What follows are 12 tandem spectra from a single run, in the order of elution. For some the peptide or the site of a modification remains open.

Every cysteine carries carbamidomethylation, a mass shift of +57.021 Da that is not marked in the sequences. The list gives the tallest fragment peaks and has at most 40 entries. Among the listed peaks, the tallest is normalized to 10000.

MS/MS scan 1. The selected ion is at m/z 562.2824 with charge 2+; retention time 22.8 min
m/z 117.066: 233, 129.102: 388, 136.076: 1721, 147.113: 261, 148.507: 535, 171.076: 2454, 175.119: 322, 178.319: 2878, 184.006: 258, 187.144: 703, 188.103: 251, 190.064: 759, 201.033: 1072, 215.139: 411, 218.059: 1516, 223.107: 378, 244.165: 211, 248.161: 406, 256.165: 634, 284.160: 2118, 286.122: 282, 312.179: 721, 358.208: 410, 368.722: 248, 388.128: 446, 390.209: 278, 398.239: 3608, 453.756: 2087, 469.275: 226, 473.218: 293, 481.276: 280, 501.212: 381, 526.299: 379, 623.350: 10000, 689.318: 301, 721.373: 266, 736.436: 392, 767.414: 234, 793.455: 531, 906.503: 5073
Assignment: GCP(+15.99)GLPGAPGPK (0.90)
Annotated peaks:
129.102	y1-18
147.113	y1
171.076	P(+15.99)G internal
190.064	a2
218.059	b2
244.165	y2
284.160	y3-17
312.179	y7(2+)
368.722	y8(2+)
388.128	b4
398.239	y4
453.756	y10(2+)
469.275	y5
473.218	a5
501.212	b5
526.299	y6
623.350	y7
736.436	y8
793.455	y9
906.503	y10

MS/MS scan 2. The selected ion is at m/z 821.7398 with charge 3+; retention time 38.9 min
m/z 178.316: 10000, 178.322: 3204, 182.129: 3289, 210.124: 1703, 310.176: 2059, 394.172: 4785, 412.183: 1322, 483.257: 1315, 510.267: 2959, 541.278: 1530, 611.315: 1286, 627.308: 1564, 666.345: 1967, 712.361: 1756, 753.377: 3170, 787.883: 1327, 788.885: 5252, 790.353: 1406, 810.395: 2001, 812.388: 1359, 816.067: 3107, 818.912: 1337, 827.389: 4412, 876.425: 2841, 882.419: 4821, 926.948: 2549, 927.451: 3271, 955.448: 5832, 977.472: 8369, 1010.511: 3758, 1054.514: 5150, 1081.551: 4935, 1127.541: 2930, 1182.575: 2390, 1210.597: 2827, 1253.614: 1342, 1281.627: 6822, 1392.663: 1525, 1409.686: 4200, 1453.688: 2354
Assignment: QVGS(-18.01)GVTTDQVQAEAKESGPTTYK (0.70)
Annotated peaks:
210.124	b2-18
310.176	y2
394.172	b5-17
510.267	b6
541.278	y10(2+)
611.315	b7
666.345	y6
712.361	b8
753.377	y7
810.395	y15-17(2+)
816.067	precursor-17(3+)
818.912	y15(2+)
827.389	b9
876.425	y16(2+)
882.419	y8
926.948	y17(2+)
927.451	a10
955.448	b10
977.472	y18(2+)
1010.511	y9
1054.514	b11
1081.551	y10
1182.575	b12
1210.597	y11
1253.614	b13
1281.627	y12
1392.663	y13-17
1409.686	y13
1453.688	b15

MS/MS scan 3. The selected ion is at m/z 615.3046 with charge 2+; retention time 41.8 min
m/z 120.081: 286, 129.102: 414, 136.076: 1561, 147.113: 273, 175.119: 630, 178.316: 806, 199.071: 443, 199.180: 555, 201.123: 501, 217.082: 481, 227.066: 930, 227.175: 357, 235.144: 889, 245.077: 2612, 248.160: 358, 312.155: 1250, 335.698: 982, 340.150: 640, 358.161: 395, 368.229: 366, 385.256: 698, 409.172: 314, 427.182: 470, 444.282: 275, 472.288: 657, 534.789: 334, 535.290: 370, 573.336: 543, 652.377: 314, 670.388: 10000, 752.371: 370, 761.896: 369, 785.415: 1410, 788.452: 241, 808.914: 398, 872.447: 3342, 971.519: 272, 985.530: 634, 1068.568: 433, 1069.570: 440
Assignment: EN(+0.98)ISDPTSPLR (0.98)
Annotated peaks:
175.119	y1
201.123	IS internal
217.082	a2
227.066	b2-18
245.077	b2
335.698	y6(2+)
340.150	b3-18
358.161	b3
368.229	y3-17
385.256	y3
427.182	b4-18
472.288	y4
573.336	y5
652.377	y6-18
670.388	y6
785.415	y7
872.447	y8
985.530	y9

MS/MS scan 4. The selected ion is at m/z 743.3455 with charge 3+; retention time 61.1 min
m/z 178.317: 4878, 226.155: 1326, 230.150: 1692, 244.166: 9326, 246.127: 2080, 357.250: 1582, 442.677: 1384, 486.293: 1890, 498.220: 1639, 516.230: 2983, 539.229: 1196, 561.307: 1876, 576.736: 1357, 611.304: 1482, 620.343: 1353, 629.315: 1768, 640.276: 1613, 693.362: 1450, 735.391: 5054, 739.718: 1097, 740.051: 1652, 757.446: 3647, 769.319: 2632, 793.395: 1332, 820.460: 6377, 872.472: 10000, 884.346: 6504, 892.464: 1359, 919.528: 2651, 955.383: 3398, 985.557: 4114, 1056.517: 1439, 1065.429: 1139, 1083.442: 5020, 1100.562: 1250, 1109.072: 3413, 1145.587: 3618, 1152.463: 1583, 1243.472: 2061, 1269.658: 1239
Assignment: KCSYTEDAQCIDGTIE(+14.02)VPK (0.50)
Annotated peaks:
226.155	y2-18
244.166	y2
442.677	b7(2+)
486.293	y4
539.229	b4
640.276	b5
757.446	y7
769.319	b6
872.472	y8
884.346	b7
955.383	b8
985.557	y9
1065.429	b9-18
1083.442	b9
1145.587	y10
1243.472	b10

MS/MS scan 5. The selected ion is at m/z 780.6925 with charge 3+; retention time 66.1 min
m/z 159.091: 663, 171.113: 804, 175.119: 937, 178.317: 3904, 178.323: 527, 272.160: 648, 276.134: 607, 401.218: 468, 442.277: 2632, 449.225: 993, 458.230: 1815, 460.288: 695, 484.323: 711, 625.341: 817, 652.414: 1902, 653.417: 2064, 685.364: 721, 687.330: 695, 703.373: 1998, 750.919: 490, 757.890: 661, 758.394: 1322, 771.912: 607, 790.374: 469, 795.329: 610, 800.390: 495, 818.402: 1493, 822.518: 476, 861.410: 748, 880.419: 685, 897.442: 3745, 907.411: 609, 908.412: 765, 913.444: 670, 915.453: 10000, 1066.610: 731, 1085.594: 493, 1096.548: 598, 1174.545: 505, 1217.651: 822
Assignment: GLTFQQN(+0.98)ASSMCVPDQDTAIR (0.60); alternatively GLTFQQ(+0.98)NASSMCVPDQDTAIR (0.20); alternatively GLTFQ(+0.98)QNASSMCVPDQDTAIR (0.20)
Positional isomers that this scan does not fully resolve.
Annotated peaks for the leading candidate:
171.113	b2
175.119	y1
272.160	b3
276.134	FQ internal
401.218	b4-18
442.277	y4-18
449.225	y8-18(2+)
458.230	y8(2+)
460.288	y4
685.364	y6-18
703.373	y6
790.374	b7
800.390	y7-18
818.402	y7
861.410	b8
897.442	y8-18
915.453	y8
1174.545	y10

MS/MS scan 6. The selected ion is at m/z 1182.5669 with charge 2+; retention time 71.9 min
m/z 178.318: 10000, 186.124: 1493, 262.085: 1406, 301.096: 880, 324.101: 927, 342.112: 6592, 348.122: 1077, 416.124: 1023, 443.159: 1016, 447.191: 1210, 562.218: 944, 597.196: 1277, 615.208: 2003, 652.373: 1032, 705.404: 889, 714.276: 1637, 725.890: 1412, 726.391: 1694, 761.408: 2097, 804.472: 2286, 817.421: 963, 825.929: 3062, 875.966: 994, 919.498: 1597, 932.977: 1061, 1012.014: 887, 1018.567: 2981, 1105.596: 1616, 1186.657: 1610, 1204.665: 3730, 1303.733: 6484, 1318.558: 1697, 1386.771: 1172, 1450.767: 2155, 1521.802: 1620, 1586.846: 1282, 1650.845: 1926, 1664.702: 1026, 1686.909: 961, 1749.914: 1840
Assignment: LAGKPTHVN(+0.98)VSVVM(+15.99)AEVDGTCY (0.99)
Annotated peaks:
186.124	GK internal
262.085	TC internal
324.101	y2-18
342.112	y2
348.122	M(+15.99)AE internal
443.159	y3
447.191	VM(+15.99)AE internal
597.196	y5-18
615.208	y5
652.373	b13(2+)
705.404	b7
714.276	y6
725.890	b14(2+)
726.391	b14(2+)+i
761.408	b15(2+)
804.472	b8
817.421	b16-17(2+)
825.929	b16(2+)
919.498	b9
932.977	b18(2+)
1012.014	b20(2+)
1018.567	b10
1105.596	b11
1186.657	b12-18
1204.665	b12
1303.733	b13
1386.771	b14-64
1450.767	b14
1521.802	b15
1586.846	b16-64
1650.845	b16
1749.914	b17

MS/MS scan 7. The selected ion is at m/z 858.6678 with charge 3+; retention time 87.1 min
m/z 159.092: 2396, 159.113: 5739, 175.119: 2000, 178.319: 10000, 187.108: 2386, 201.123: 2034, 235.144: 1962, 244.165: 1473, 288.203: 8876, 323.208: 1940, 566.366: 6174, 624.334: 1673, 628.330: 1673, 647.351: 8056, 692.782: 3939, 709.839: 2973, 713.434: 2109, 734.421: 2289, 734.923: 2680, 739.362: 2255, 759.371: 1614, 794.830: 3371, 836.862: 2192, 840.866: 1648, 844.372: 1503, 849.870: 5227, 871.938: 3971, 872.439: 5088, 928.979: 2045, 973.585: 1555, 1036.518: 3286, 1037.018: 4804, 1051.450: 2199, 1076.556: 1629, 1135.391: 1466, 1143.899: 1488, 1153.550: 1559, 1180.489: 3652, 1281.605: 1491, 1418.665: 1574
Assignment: NTCNHDEDTWVECEDPFDLR plus a sodium ion in place of a proton (+21.982 Da), site not determined (0.40)
Annotated peaks:
159.092	Imm-W
175.119	y1
288.203	y2
647.351	y5
1051.450	y8
1135.391	b18-17(2+)
1143.899	b18(2+)
1180.489	y9

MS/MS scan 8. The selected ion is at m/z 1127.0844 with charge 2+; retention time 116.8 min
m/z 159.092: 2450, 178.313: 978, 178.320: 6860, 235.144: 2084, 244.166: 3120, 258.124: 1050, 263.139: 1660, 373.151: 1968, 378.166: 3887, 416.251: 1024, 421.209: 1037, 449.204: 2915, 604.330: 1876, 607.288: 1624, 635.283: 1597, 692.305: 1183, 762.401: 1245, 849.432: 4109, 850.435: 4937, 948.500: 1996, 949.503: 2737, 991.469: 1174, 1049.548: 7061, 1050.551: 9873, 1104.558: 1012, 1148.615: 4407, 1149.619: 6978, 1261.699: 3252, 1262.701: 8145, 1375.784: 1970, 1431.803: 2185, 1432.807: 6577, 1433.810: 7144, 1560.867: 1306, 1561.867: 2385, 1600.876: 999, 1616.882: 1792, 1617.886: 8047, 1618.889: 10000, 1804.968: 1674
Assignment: DDRIETYVRTIQSTLGAEGK via the M+1 peak (0.25); alternatively IFCGDVGQNRFEEVDLILK via the M+1 peak (0.25)
Another sequence also explains some of the peaks.
Annotated peaks for the leading candidate:
762.401	y8

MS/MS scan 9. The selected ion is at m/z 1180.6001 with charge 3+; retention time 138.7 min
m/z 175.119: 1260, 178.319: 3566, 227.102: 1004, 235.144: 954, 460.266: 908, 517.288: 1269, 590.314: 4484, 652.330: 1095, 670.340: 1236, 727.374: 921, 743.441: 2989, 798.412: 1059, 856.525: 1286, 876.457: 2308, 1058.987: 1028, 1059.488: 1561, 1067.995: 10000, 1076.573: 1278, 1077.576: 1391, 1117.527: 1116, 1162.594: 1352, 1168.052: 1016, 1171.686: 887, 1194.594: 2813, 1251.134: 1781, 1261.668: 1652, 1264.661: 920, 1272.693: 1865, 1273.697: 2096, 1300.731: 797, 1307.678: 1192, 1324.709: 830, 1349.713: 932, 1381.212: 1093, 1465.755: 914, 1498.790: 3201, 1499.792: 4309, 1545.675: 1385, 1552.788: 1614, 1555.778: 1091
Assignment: YTGNASALFILPDQDKM(+15.99)EEVEAMLLPETLKR via the M+1 peak (0.80); alternatively YTGNASALFILP(+15.99)DQDKMEEVEAMLLPETLKR via the M+1 peak (0.05)
Positional isomers that this scan does not fully resolve.
Annotated peaks for the leading candidate:
175.119	y1
743.441	y6
856.525	y7
1162.594	y20-64(2+)
1171.686	y10
1194.594	y20(2+)
1251.134	y21(2+)
1300.731	y11
1307.678	y22(2+)
1381.212	y23(2+)

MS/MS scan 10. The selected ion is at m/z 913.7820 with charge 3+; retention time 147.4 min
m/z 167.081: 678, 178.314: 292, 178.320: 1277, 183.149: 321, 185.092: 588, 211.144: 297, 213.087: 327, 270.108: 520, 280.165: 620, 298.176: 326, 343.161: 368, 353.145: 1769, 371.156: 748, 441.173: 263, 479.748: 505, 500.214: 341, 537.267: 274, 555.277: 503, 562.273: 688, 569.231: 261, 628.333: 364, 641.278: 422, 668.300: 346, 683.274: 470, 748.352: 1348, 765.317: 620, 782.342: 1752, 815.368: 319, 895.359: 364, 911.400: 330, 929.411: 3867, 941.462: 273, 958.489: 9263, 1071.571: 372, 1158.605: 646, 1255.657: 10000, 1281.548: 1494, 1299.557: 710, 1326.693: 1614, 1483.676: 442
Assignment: NPNNDQVFPN(+0.98)GTLAPSIPIWGGSWR via the M+1 peak (0.90)
Annotated peaks:
167.081	PS-18 internal
183.149	IP-28 internal
185.092	PS internal
211.144	IP internal
213.087	PN(+0.98) internal
270.108	PN(+0.98)G internal
280.165	PSI-18 internal
298.176	PSI internal
343.161	DQV internal
371.156	PN(+0.98)GT internal
441.173	PNND internal
479.748	y8(2+)
555.277	PN(+0.98)GTLA internal
562.273	y5
569.231	PNNDQ internal
628.333	y11(2+)
668.300	PNNDQV internal
683.274	b6
748.352	y6
765.317	b7-17
782.342	b7
911.400	b8-18
929.411	b8
941.462	y8-17
958.489	y8
1071.571	y9
1158.605	y10
1255.657	y11
1281.548	b12-18
1299.557	b12
1326.693	y12
1483.676	b14

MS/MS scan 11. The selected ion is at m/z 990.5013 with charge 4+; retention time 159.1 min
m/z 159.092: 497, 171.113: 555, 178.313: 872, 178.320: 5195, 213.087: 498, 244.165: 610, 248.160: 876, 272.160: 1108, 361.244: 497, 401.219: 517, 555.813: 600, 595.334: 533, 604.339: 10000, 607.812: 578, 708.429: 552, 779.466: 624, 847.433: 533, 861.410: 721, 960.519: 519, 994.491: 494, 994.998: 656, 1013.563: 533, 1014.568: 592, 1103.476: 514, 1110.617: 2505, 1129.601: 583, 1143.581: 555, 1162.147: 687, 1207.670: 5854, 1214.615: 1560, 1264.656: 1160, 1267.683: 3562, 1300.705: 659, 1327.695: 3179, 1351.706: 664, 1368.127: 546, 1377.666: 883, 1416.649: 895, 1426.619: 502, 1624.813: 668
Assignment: GLTFQQN(+0.98)ASSMCVPDQDTAIRVFAIPPSFASIFLTK (0.45); alternatively GLTFQQ(+0.98)NASSMCVPDQDTAIRVFAIPPSFASIFLTK (0.20); alternatively GLTFQ(+0.98)QNASSMCVPDQDTAIRVFAIPPSFASIFLTK (0.15)
Positional isomers that this scan does not fully resolve.
Annotated peaks for the leading candidate:
171.113	b2
213.087	PD internal
244.165	a3
248.160	y2
272.160	b3
361.244	y3
401.219	b4-18
555.813	y10(2+)
595.334	y11-18(2+)
604.339	y11(2+)
708.429	y6
779.466	y7
861.410	b8
1013.563	y9
1014.568	y9+i
1110.617	y10
1207.670	y11
1267.683	y23(2+)

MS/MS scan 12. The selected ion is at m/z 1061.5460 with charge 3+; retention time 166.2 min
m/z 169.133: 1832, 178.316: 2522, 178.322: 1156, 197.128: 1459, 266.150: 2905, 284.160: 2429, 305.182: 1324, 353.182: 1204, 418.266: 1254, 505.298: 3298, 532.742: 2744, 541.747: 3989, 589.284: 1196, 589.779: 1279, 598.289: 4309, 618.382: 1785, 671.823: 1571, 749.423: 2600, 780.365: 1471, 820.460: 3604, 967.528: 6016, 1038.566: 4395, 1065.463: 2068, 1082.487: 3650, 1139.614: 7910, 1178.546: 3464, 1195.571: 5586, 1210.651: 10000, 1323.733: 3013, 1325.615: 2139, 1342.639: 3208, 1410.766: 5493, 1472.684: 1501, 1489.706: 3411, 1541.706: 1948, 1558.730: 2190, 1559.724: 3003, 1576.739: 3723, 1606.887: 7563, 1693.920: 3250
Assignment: QLAHQSN(+0.98)STNIFFSPVSIATAFAMLSLGTK (0.65); alternatively QLAHQ(+0.98)SNSTNIFFSPVSIATAFAMLSLGTK (0.15); alternatively QLAHQSNSTN(+0.98)IFFSPVSIATAFAMLSLGTK (0.10)
Positional isomers that this scan does not fully resolve.
Annotated peaks for the leading candidate:
169.133	PV-28 internal
197.128	PV internal
266.150	SPV-18 internal
284.160	SPV internal
305.182	y3
418.266	y4
505.298	y5
532.742	b10-18(2+)
541.747	b10(2+)
589.284	b11-18(2+)
589.779	b11-17(2+)
598.289	b11(2+)
618.382	y6
671.823	b12(2+)
749.423	y7
780.365	b7
820.460	y8
967.528	y9
1038.566	y10
1065.463	b10-17
1082.487	b10
1139.614	y11
1178.546	b11-17
1195.571	b11
1210.651	y12
1323.733	y13
1325.615	b12-17
1342.639	b12
1410.766	y14
1472.684	b13-17
1489.706	b13
1558.730	b14-18
1559.724	b14-17
1576.739	b14
1606.887	y16
1693.920	y17

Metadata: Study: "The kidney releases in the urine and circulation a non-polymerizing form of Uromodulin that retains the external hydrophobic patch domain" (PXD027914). The sample was sourced from Homo sapiens. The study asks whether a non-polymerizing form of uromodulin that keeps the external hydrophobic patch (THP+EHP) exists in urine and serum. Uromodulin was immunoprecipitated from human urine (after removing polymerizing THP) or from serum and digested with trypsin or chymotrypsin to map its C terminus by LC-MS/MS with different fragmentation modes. Sample conditions: method: Orbitrap Fusion Lumos, trypsin digest, EThcD. Enzyme: trypsin. Peptides were fragmented with HCD.